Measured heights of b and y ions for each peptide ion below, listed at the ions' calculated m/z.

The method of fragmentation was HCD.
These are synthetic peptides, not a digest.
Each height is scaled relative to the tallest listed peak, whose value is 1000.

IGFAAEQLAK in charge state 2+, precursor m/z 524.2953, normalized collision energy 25
147.113 -> I=90 y1
171.113 -> I=320 b2
218.150 -> I=100 y2
318.181 -> I=310 b3
331.234 -> I=50 y3
365.708 -> I=10 y7^2
389.218 -> I=130 b4
439.243 -> I=600 y8^2
459.293 -> I=80 y4
460.255 -> I=40 b5
467.753 -> I=40 y9^2
588.335 -> I=260 y5
659.372 -> I=850 y6
717.357 -> I=40 b7
730.409 -> I=850 y7
830.441 -> I=30 b8
877.478 -> I=420 y8
901.478 -> I=30 b9
934.499 -> I=1000 y9

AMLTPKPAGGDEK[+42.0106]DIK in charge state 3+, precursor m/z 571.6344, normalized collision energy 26
147.113 -> I=30 y1
203.085 -> I=340 b2
260.197 -> I=100 y2
316.169 -> I=70 b3
417.217 -> I=70 b4
536.269 -> I=140 y10^2
545.329 -> I=30 y4
600.317 -> I=120 y11^2
648.843 -> I=800 y12^2
674.372 -> I=50 y5
699.367 -> I=710 y13^2
755.909 -> I=1000 y14^2
821.429 -> I=60 y15^2
846.420 -> I=20 y7
903.442 -> I=40 y8
974.479 -> I=20 y9
1071.532 -> I=410 y10
1199.627 -> I=10 y11
1296.679 -> I=20 y12

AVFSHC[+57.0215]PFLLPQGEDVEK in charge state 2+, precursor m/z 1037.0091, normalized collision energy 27
147.113 -> I=50 y1
171.113 -> I=20 b2
276.155 -> I=90 y2
318.181 -> I=30 b3
375.224 -> I=90 y3
405.213 -> I=20 b4
490.251 -> I=70 y4
542.272 -> I=180 b5
619.293 -> I=20 y5
676.315 -> I=110 y6
702.303 -> I=600 b6
766.377 -> I=40 y13^2
834.906 -> I=120 y14^2
878.422 -> I=110 y15^2
901.426 -> I=1000 y8
946.424 -> I=80 b8
951.956 -> I=110 y16^2
963.956 -> I=20 b17^2
1001.491 -> I=40 y17^2
1014.510 -> I=230 y9
1059.508 -> I=270 b9
1127.594 -> I=60 y10
1172.592 -> I=600 b10
1274.663 -> I=20 y11
1371.715 -> I=570 y12
1397.703 -> I=30 b12
1531.746 -> I=160 y13
1583.767 -> I=10 b14
1668.805 -> I=10 y14
1698.794 -> I=30 b15
1797.863 -> I=20 b16

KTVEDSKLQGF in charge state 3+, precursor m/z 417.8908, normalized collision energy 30
166.086 -> I=1000 y1
223.108 -> I=281 y2
230.150 -> I=52 b2
329.218 -> I=177 b3
351.166 -> I=52 y3
394.711 -> I=31 b7^2
451.253 -> I=83 b8^2
458.261 -> I=115 b4
515.282 -> I=42 b9^2
543.793 -> I=104 b10^2
573.288 -> I=135 b5
592.345 -> I=42 y5
660.320 -> I=83 b6
679.377 -> I=31 y6
788.415 -> I=42 b7
794.404 -> I=42 y7

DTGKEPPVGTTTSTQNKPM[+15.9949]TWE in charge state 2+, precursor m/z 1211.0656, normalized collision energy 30
402.198 -> I=213 b4
435.187 -> I=25 y3
531.241 -> I=850 b5
628.294 -> I=112 b6
679.276 -> I=525 y5
807.371 -> I=75 y6
824.415 -> I=175 b8
881.436 -> I=62 b9
920.458 -> I=38 b18^2
921.413 -> I=50 y7
945.949 -> I=1000 y17^2
982.484 -> I=62 b10
993.975 -> I=50 b19^2
1044.499 -> I=50 b20^2
1049.472 -> I=25 y8
1074.518 -> I=25 y19^2
1083.532 -> I=50 b11
1103.028 -> I=38 y20^2
1137.539 -> I=88 b21^2
1150.520 -> I=38 y9
1153.552 -> I=125 y21^2
1184.579 -> I=25 b12
1597.716 -> I=38 y14

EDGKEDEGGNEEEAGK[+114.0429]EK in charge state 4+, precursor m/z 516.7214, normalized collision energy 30
147.113 -> I=90 y1
245.077 -> I=140 b2
259.650 -> I=60 y3^2
276.155 -> I=190 y2
288.161 -> I=70 y4^2
302.098 -> I=20 b3
323.680 -> I=190 y5^2
383.179 -> I=20 y9^3
388.201 -> I=30 y6^2
421.193 -> I=20 y11^3
430.193 -> I=50 b4
452.722 -> I=20 y7^2
459.178 -> I=30 b9^2
516.199 -> I=90 b10^2
517.243 -> I=40 y8^2
518.293 -> I=220 y3
559.236 -> I=70 b5
574.265 -> I=100 y9^2
575.315 -> I=1000 y4
580.721 -> I=200 b11^2
602.776 -> I=70 y10^2
631.286 -> I=130 y11^2
645.242 -> I=70 b12^2
646.352 -> I=890 y5
674.263 -> I=30 b6
709.763 -> I=20 b13^2
775.394 -> I=480 y6
803.305 -> I=20 b7
860.327 -> I=20 b8
904.437 -> I=110 y7
917.348 -> I=60 b9
1031.391 -> I=50 b10
1033.480 -> I=30 y8
1160.434 -> I=20 b11

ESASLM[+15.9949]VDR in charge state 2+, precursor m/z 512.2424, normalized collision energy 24
175.119 -> I=100 y1
217.082 -> I=110 b2
268.628 -> I=10 y4^2
288.119 -> I=30 b3
290.146 -> I=270 y2
325.171 -> I=150 y5^2
368.687 -> I=260 y6^2
375.151 -> I=20 b4
389.214 -> I=470 y3
404.205 -> I=230 y7^2
447.721 -> I=50 y8^2
488.235 -> I=10 b5
536.250 -> I=1000 y4
649.334 -> I=430 y5
736.366 -> I=430 y6
807.403 -> I=260 y7
894.435 -> I=40 y8

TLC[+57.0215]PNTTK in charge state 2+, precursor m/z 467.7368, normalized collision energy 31
147.113 -> I=50 y1
215.139 -> I=300 b2
248.160 -> I=60 y2
280.656 -> I=20 y5^2
349.208 -> I=130 y3
360.671 -> I=200 y6^2
375.170 -> I=40 b3
417.213 -> I=10 y7^2
463.251 -> I=140 y4
560.304 -> I=940 y5
720.334 -> I=1000 y6
833.419 -> I=40 y7

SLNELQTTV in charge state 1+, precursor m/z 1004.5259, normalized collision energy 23
201.123 -> I=20 b2
219.134 -> I=20 y2
315.166 -> I=60 b3
320.182 -> I=30 y3
444.209 -> I=430 b4
448.240 -> I=600 y4
557.293 -> I=690 b5
561.324 -> I=190 y5
685.352 -> I=850 b6
690.367 -> I=60 y6
786.399 -> I=1000 b7
804.410 -> I=120 y7
887.447 -> I=650 b8

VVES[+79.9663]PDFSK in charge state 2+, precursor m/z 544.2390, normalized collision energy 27
147.113 -> I=780 y1
199.144 -> I=1000 b2
234.145 -> I=280 y2
381.213 -> I=290 y3
494.705 -> I=160 y8^2
593.293 -> I=740 y5
760.291 -> I=220 y6
889.334 -> I=820 y7
988.402 -> I=550 y8

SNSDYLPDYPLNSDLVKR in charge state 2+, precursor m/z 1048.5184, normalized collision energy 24
175.119 -> I=70 y1
202.082 -> I=30 b2
289.114 -> I=10 b3
303.214 -> I=30 y2
402.282 -> I=10 y3
404.141 -> I=90 b4
515.366 -> I=60 y4
567.205 -> I=190 b5
602.838 -> I=20 y10^2
680.289 -> I=360 b6
708.878 -> I=280 y12^2
717.425 -> I=30 y6
765.420 -> I=130 y13^2
831.468 -> I=30 y7
846.951 -> I=130 y14^2
892.368 -> I=80 b8
904.465 -> I=30 y15^2
947.981 -> I=60 y16^2
1041.605 -> I=310 y9
1055.432 -> I=90 b9
1204.668 -> I=240 y10
1319.695 -> I=20 y11
1416.748 -> I=1000 y12
1529.832 -> I=80 y13

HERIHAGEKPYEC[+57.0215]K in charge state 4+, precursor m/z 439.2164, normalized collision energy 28
147.113 -> I=80 y1
212.109 -> I=20 b3^2
267.109 -> I=60 b2
307.143 -> I=340 y2
337.180 -> I=250 b5^2
348.655 -> I=950 y5^2
353.521 -> I=40 b9^3
372.699 -> I=160 b6^2
385.872 -> I=230 b10^3
401.209 -> I=170 b7^2
406.857 -> I=30 y10^3
412.702 -> I=70 y6^2
423.210 -> I=60 b3
436.186 -> I=160 y3
440.227 -> I=1000 b11^3
465.731 -> I=690 b8^2
483.241 -> I=200 b12^3
496.586 -> I=90 y12^3
505.734 -> I=50 y8^2
529.778 -> I=750 b9^2
536.294 -> I=40 b4
536.584 -> I=150 b13^3
539.600 -> I=430 y13^3
541.253 -> I=160 y9^2
599.249 -> I=380 y4
609.782 -> I=50 y10^2
673.353 -> I=80 b5
696.302 -> I=480 y5
724.357 -> I=70 b12^2
744.390 -> I=40 b6
801.411 -> I=40 b7
930.454 -> I=80 b8